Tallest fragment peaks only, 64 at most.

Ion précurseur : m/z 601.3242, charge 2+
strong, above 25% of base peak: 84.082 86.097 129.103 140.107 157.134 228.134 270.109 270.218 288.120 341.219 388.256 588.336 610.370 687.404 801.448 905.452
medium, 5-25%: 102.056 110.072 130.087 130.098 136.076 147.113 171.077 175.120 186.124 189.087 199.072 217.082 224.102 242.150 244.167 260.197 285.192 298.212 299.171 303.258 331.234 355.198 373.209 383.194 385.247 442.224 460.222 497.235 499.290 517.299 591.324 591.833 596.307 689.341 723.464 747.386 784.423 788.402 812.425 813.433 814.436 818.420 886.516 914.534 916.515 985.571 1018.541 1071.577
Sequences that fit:
- ESAINVAEGK(prop)K - highly likely
PTMs: propionylation on K10
Elemental formula: C51H88N14O19
Calculated monoisotopic mass: 1200.6350 Da
Precursor mass error: -1.0 ppm
Protein match: Stomatin-like protein 2, mitochondrial (STOML2, Q9UJZ1)
Residues: 212-222
Neutral mass: 1200.634 Da
Order not fixed by the main ion series: E1-S2
Identified fragments:
  801.448 y7
  588.336 y5
  86.097 L/I immonium
  84.082 K-NH3 immonium
  129.103 y1-H2O
  388.256 y3
  270.109 b3-H2O
  687.404 y6
  288.120 b3
  517.299 y4
  914.534 y8
  147.113 y1
  199.072 b2-H2O
  383.194 b4-H2O
  784.423 y7-NH3
  596.307 b6-H2O
  985.571 y9
  189.087 a2
  217.082 b2
  331.234 y2
  130.087 y1-NH3
  102.056 a1
  497.235 b5-H2O
  499.290 y4-H2O
  299.171 int(AIN)

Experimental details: The sample under study is from Homo sapiens. Recorded for this sample: strain: U2OS; material: cells (histone gel bands from total extract). The sample was digested using trypsin. These are HCD spectra acquired on Q Exactive HF.